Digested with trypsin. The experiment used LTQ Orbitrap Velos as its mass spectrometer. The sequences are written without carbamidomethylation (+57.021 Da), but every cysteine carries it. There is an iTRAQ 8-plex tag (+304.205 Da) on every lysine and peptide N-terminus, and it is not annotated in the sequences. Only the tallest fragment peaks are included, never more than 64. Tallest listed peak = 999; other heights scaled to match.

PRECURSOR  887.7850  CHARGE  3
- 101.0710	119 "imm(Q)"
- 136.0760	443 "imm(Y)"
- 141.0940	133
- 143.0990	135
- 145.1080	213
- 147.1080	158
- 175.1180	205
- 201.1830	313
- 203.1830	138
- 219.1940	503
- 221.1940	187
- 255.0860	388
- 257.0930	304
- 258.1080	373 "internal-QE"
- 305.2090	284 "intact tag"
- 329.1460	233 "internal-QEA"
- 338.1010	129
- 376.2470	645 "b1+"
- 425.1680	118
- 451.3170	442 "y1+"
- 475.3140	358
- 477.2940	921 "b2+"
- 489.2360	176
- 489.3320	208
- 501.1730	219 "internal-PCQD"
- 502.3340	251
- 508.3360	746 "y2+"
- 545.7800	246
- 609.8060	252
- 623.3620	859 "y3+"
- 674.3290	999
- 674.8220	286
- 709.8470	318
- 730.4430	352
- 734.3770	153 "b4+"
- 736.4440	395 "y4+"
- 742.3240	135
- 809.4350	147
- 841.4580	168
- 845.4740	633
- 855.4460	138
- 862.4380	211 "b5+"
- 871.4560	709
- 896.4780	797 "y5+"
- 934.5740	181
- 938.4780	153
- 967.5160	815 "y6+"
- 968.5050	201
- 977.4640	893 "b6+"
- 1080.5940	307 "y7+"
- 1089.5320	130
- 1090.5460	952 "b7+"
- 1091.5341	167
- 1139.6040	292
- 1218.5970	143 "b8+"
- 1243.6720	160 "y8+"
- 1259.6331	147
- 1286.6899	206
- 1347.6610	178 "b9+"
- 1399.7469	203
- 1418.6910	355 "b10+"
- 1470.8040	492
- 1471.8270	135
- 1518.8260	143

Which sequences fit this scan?
#1 ATPCQDIQEAYLACLDGK: confident